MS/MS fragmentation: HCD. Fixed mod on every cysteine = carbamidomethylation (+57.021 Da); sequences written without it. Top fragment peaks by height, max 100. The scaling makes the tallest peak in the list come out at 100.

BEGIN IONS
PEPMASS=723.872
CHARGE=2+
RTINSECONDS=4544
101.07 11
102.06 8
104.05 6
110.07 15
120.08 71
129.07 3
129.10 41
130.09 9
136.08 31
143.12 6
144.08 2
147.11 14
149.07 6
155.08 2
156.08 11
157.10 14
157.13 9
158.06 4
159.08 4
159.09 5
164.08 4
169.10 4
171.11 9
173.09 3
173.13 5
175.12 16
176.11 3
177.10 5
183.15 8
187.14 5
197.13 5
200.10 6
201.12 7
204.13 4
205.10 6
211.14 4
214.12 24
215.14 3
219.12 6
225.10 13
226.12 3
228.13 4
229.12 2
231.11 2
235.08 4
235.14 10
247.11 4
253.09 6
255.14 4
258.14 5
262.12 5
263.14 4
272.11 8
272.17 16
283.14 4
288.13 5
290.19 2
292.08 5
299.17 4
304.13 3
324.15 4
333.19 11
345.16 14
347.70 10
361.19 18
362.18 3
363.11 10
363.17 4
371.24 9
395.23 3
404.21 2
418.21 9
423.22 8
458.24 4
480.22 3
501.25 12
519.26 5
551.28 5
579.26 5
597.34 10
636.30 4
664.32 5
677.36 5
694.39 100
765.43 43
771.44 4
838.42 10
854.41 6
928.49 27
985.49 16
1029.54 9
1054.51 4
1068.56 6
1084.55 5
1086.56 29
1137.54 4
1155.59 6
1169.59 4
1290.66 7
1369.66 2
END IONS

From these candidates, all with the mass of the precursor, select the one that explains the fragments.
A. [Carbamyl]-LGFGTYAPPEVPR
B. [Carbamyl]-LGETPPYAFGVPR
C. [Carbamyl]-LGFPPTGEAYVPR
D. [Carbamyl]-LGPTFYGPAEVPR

A, i.e. [Carbamyl]-LGFGTYAPPEVPR.

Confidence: near certain
Assigned peaks: 175.12 y1, 272.17 y2, 371.24 y3, 597.34 y5, 694.39 y6, 347.70 y6 2+, 765.43 y7, 928.49 y8, 1029.54 y9, 1086.56 y10, 1290.66 y12, 157.10 b1, 214.12 b2, 361.19 b3, 418.21 b4, 519.26 b5, 255.14 y2-NH3, 677.36 y6-NH3, 501.25 b5-H2O, 664.32 b6-H2O, 129.10 a1, 333.19 a3, 159.08 internal-GT, 169.10 internal-AP, 177.10 internal-GF-CO, 197.13 internal-VP, 201.12 internal-EV-CO, 205.10 internal-GF, 229.12 internal-EV, 262.12 internal-GFG, 324.15 internal-PPE, 363.17 internal-GFGT, 423.22 internal-PPEV, 102.06 imm. E, 120.08 imm. F, 136.08 imm. Y